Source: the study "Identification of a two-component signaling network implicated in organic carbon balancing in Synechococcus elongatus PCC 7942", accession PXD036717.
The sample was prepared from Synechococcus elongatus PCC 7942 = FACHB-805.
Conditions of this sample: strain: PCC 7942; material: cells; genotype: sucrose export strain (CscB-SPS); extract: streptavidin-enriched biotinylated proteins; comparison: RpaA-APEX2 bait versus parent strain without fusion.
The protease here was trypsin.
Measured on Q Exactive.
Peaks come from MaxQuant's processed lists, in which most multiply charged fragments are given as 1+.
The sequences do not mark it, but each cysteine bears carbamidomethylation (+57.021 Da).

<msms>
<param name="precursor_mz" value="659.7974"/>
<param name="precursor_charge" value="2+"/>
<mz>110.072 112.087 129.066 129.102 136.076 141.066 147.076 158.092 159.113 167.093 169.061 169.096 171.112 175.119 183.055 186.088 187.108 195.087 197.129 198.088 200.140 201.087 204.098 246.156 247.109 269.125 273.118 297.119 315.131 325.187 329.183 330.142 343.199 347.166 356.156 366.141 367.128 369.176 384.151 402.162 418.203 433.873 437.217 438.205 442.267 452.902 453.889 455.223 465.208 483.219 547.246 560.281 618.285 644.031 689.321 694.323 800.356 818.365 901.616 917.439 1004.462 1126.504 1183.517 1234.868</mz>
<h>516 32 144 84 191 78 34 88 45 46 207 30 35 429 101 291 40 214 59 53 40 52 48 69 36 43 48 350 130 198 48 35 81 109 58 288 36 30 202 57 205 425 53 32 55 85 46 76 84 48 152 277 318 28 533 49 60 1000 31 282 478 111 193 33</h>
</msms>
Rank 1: EGQSVEAAEAGDR (99%)
Mods: none | Formula: C51H83N17O24 | Bonds covered: 9 of 12 | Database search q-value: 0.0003 | Neutral mass: 1317.580 Da
Annotated peaks: y8 818.365; y7 689.321; y10 1004.462; y1 175.119; b3-18 297.119; y6 618.285; int(GQ) 186.088; y9 917.439; b2-18 169.061; y4 418.203; b4-18 384.151; y5 547.246; int(AG) 129.066; b3 315.131; y3 347.166; y1-17 158.092; y8-18 800.356; b4 402.162; int(EA) 201.087; b5-18 483.219; y2-17 273.118; int(SV-28) 159.113; int(SV) 187.108; y3-17 330.142; imm(R-17) 112.087; int(SV-18) 169.096